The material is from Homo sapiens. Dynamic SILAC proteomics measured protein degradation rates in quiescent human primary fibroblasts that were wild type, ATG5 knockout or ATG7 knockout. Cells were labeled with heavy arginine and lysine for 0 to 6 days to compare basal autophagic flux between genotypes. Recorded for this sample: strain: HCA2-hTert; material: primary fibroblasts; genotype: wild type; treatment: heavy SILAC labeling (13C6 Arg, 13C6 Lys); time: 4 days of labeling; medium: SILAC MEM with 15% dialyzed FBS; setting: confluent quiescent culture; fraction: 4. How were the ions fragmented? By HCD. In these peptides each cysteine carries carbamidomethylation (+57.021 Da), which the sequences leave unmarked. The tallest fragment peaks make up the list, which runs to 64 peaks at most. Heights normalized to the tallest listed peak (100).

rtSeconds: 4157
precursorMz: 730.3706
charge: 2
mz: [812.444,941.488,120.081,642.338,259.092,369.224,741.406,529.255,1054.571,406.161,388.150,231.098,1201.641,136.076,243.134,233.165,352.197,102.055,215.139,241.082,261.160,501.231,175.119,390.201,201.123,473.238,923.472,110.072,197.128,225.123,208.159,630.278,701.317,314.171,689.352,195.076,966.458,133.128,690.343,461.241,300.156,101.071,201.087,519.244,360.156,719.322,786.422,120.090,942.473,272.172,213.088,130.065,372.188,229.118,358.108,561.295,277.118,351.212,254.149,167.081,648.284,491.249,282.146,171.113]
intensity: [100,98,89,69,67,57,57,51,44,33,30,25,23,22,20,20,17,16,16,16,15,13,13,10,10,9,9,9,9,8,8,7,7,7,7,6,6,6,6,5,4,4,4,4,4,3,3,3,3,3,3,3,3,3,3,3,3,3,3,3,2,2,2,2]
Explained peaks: a1 = 102.055, Imm-F = 120.081, int AV = 171.113, y1 = 175.119, int EA = 201.087, int LE-CO = 215.139, int LE-H2O = 225.123, a2 = 231.098, int FL-CO = 233.165, b2-H2O = 241.082, int LE = 243.134, b2 = 259.092, int FL = 261.160, y2 = 272.172, int EF = 277.118, int EAV-H2O = 282.146, int EAV = 300.156, int LEA = 314.171, y3-H2O = 351.212, y3-NH3 = 352.197, y3 = 369.224, b3-H2O = 388.150, int EFL = 390.201, b3 = 406.161, int FLEA = 461.241, a4 = 491.249, b4-H2O = 501.231, b4 = 519.244, y4 = 529.255, b5-H2O = 630.278, y5 = 642.338, b5 = 648.284, b6-H2O = 701.317, b6 = 719.322, y6 = 741.406, y7 = 812.444, y8-H2O = 923.472, y8 = 941.488, y9 = 1054.571, y10 = 1201.641
ID: EEFLEAVLCPPR
Assignment confidence: 99%
Mods: only the fixed ones; Formula: C65H102N16O20S; Monoisotopic mass: 1458.7177 Da; Mass error: +6.1 ppm; From protein: Chloride intracellular channel protein 1 (CLIC1, O00299); Observed mass: 1458.727 Da